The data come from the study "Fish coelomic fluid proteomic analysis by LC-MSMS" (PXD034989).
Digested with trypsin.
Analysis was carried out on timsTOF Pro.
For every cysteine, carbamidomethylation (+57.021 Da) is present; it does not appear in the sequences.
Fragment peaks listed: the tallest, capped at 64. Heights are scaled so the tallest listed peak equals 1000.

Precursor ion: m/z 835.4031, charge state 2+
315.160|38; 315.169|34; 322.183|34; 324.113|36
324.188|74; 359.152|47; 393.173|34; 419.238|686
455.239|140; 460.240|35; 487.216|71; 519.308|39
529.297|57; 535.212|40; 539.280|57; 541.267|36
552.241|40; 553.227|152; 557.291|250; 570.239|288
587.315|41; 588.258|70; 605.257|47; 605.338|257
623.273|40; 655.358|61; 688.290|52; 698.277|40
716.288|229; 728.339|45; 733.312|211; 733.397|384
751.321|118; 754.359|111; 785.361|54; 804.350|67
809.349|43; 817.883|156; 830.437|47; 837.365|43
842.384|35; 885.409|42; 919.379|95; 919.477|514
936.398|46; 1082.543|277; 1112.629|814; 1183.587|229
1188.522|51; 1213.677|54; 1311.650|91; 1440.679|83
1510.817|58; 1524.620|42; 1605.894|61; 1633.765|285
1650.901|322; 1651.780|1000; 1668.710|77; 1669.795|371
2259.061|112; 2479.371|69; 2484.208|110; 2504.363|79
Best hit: QTEQTYWQSVPFR
Conf.: firm, 99%
Modifications: none; Monoisotopic mass: 1668.7896 Da; Error: +1.2 ppm; Share of listed intensity explained: 39%; Bonds covered: 9 of 12; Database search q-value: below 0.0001
Fragment matches: 419.24 -> y3, 919.48 -> y7, 733.40 -> y6, 1669.80 -> prec, 1082.54 -> y8, 605.34 -> y5, 1183.59 -> y9, 733.31 -> b6-H2O, 751.32 -> b6, 919.38 -> b7-H2O, 1311.65 -> y10, 1440.68 -> y11, 487.22 -> b4, 588.26 -> b5, 359.15 -> b3, 460.24 -> y7^2+, 393.17 -> int. QTY, 322.18 -> y2